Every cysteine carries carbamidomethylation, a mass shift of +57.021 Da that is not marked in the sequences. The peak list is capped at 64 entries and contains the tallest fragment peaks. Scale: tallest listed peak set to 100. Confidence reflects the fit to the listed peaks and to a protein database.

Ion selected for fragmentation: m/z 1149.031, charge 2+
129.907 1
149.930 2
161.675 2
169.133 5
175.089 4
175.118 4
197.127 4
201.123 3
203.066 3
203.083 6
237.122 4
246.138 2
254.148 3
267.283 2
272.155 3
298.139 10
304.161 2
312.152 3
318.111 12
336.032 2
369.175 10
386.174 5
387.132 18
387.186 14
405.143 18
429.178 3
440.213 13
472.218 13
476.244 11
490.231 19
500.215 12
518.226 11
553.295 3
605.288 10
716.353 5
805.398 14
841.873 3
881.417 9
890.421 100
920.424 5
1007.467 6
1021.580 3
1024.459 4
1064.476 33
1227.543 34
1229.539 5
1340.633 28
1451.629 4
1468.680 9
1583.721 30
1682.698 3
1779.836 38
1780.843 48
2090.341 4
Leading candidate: AMDSLPVN[Deamidated]QLYGSDSLETAER (prob. 0.95)
PTMs: deamidation on N8
Chemical formula: C96H153N25O38S
Monoisotopic mass: 2296.0529 Da
Protein's organism: Homo sapiens
Measured neutral mass: 2296.047 Da
Stretches of unproven order: A1-M2, P6-V7, S15-L16, T18-A19
Peak identities: {"175.118": "y1+", "304.161": "y2+", "476.244": "y4+", "605.288": "y5+", "805.398": "y7+", "920.424": "y8+", "1007.467": "y9+", "1064.476": "y10+", "1227.543": "y11+", "1340.633": "y12+", "1468.680": "y13+", "1583.721": "y14+", "1779.836": "y16+", "890.421": "y16++", "203.083": "b2+", "318.111": "b3+", "405.143": "b4+", "518.226": "b5+", "881.417": "y16-H2O++", "387.132": "b4-H2O+", "500.215": "b5-H2O+", "175.089": "a2+", "490.231": "a5+", "169.133": "int PV-CO", "197.127": "int PV", "201.123": "int SL", "203.066": "int DS", "312.152": "int PVN[Deamidated]", "440.213": "int PVN[Deamidated]Q", "553.295": "int PVN[Deamidated]QL", "1780.843": "y16+ 13C"}

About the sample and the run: The sample material stems from Homo sapiens. Precursor fragmentation: HCD.